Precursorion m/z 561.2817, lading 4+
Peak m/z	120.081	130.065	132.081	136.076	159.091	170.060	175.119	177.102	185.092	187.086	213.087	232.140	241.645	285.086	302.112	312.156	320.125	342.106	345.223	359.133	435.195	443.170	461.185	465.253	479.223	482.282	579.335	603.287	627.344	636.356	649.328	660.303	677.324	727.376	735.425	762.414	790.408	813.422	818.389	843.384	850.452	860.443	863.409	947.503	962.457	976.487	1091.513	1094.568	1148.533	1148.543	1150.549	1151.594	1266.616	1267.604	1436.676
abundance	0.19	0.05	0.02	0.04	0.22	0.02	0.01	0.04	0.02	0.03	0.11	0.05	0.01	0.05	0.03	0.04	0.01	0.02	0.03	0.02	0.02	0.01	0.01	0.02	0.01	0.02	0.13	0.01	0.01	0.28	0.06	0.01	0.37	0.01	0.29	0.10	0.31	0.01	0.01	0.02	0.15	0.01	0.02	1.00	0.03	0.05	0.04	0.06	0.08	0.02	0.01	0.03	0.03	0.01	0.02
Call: YDRLEIWDGFPDVGPHIGR - 99%
PTMs: none
Elemental formula: C103H148N28O29
Calculated monoisotopic mass: 2241.0967 Da
Error: +0.4 ppm
Intensity explained: 90%
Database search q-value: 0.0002
Measured neutral mass: 2241.098 Da
Order not fixed by the main ion series: Y1-R3, L4-E5
Fragment matches: y9 = 947.50, b5 = 677.32, b6 = 790.41, y7 = 735.43, y6 = 636.36, W immonium = 159.09, F immonium = 120.08, y8 = 850.45, y5 = 579.34, internal PD = 213.09, a6 = 762.41, b9 = 1148.53, a5 = 649.33, y10 = 1094.57, b7 = 976.49, y2 = 232.14, b8 = 1091.51, Y immonium = 136.08, internal PDV = 312.16, y11 = 1151.59, y3 = 345.22, y12 = 1266.62, internal WD = 302.11, y4 = 482.28, b3 = 435.20, internal PD-CO = 185.09, internal WDG = 359.13, y4-NH3 = 465.25, internal DGF = 320.13, y4++ = 241.65, y1 = 175.12, internal PDVGPH = 603.29, b5-NH3 = 660.30

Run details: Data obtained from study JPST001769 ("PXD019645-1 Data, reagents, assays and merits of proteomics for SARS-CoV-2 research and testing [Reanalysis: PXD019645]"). The proteins had been digested by trypsin. Acquisition was done on Orbitrap Fusion Lumos.